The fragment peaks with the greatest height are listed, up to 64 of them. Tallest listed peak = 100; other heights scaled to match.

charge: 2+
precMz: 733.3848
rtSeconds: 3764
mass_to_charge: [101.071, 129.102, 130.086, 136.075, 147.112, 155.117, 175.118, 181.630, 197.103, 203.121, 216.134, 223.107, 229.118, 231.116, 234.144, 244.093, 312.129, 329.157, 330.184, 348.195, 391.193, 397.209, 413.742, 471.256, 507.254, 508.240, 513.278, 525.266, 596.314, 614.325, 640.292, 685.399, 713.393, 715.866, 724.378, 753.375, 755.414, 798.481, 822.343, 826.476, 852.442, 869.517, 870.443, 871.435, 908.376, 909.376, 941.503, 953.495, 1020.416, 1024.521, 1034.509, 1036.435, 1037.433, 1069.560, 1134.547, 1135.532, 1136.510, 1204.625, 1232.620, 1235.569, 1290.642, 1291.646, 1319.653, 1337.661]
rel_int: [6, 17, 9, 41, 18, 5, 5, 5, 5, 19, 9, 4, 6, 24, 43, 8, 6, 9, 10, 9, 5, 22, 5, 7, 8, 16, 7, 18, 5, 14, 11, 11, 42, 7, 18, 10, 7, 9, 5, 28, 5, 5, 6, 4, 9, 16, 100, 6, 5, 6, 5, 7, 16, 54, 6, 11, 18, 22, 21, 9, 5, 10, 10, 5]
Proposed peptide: GRDIATVLDQYSK
Probability: 0.99
PTMs: none | Error: -1.5 ppm | Bond coverage: 10 of 12 | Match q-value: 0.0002 | Neutral mass: 1464.755 Da | Stretches of unproven order: G1-D3
Identified fragments: y1 (147.112), y2 (234.144), y3 (397.209), y4 (525.266), y5 (640.292), y6 (753.375), y7 (852.442), y8 (953.495), y9 (1024.521), b3 (329.157), b5 (513.278), b6 (614.325), b7 (713.393), b8 (826.476), b8²⁺ (413.742), b9 (941.503), b9²⁺ (471.256), b10 (1069.560), b11 (1232.620), b12 (1319.653), y1-H2O (129.102), y1-NH3 (130.086), y2-H2O (216.134), y4-H2O (507.254), y4-NH3 (508.240), b2-NH3 (197.103), b3-NH3 (312.129), b6-H2O (596.314), b7-H2O²⁺ (348.195), a7 (685.399), a8 (798.481), a11 (1204.625), parent-H2O²⁺ (724.378), int DI (229.118), int DQ (244.093), imm. Q (101.071), imm. Y (136.075)

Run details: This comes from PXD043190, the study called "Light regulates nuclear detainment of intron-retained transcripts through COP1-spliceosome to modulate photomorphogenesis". Species sampled: Arabidopsis thaliana. Recorded for this sample: genotype: DCS3 overexpression (HA tag); treatment: immunoprecipitation bait DCS3 (HA tag). The digestion used trypsin. Instrument = Orbitrap Fusion; fragmentation = HCD.